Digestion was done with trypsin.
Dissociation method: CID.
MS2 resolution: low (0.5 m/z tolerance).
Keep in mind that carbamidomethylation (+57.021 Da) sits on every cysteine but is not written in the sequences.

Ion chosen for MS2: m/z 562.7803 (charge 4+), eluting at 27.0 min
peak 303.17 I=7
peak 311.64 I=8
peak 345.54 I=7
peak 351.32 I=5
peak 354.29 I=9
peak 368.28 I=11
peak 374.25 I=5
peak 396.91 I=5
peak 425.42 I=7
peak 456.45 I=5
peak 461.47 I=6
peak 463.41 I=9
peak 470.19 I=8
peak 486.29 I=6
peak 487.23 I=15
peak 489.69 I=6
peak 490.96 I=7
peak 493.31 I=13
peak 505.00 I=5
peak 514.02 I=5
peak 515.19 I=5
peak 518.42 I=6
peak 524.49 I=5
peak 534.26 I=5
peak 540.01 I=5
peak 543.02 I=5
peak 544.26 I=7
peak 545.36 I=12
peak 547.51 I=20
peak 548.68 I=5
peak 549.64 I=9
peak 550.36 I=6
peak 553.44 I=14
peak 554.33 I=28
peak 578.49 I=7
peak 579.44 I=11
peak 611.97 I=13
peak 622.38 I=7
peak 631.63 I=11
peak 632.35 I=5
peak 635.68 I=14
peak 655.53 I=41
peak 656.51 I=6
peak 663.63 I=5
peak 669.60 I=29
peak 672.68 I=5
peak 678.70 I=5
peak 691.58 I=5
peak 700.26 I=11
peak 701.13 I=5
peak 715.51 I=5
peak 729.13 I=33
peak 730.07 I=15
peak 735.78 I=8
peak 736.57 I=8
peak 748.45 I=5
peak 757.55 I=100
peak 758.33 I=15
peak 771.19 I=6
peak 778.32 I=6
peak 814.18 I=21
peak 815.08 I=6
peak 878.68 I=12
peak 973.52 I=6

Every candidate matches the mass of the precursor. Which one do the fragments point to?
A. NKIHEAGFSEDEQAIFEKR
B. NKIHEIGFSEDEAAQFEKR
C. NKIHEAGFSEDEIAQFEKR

Answer: B (NKIHEIGFSEDEAAQFEKR).

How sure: 99%
What each peak is:
- 757.55: y13^2
- 655.53: y11^2
- 729.13: y12^2
- 669.60: y17^3
- 814.18: y14^2
- 547.51: y9^2
- 635.68: b11^2
- 611.97: y10^2
- 493.31: b4
- 878.68: y15^2
- 700.26: b12^2
- 368.28: b6^2
- 579.44: y4
- 354.29: y5^2
- 470.19: b8^2
- 311.64: b5^2
- 735.78: b13^2
- 578.49: b10^2
- 303.17: y2
- 622.38: b5
- 778.32: y6
- 973.52: b17^2